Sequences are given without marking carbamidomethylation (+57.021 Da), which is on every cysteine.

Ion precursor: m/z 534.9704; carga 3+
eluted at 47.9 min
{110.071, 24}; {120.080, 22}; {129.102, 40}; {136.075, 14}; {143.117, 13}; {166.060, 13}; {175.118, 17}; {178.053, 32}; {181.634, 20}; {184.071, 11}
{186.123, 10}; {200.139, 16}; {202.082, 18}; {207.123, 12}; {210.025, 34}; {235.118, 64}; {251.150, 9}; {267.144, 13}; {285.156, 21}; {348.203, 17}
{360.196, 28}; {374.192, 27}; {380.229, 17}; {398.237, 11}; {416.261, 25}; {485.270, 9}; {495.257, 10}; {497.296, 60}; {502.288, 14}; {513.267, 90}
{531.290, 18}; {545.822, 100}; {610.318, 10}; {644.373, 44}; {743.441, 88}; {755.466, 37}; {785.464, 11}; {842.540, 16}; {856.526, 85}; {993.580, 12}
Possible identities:
- (fo)-AGKLDPHLVLDQLR - fairly confident
Chemical formula: C71H119N21O21; Monoisotopic mass: 1601.8889 Da; Error: +0.3 ppm; Cleavages seen: 10 of 13
Fragment matches:
* 175.118 = y(1)
* 416.261 = y(3)
* 531.290 = y(4)
* 644.373 = y(5)
* 743.441 = y(6)
* 856.526 = y(7)
* 993.580 = y(8)
* 497.296 = y(8)++
* 545.822 = y(9)++
* 285.156 = b(3)
* 398.237 = b(4)
* 513.267 = b(5)
* 610.318 = b(6)
* 374.192 = b(7)++
* 267.144 = b(3)-H2O
* 380.229 = b(4)-H2O
* 495.257 = b(5)-H2O
* 485.270 = a(5)
* 186.123 = int GK
* 207.123 = int PH-CO
* 235.118 = int PH
* 251.150 = int HL
* 348.203 = int PHL
* 110.071 = imm H

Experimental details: The sample derives from Mus musculus. Conditions of this sample: material: keratinocytes; genotype: Cre-inducible TurboID-MAP3K1 transgenic. Digestion enzyme: trypsin. MS instrument: Orbitrap Eclipse | fragmentation: HCD.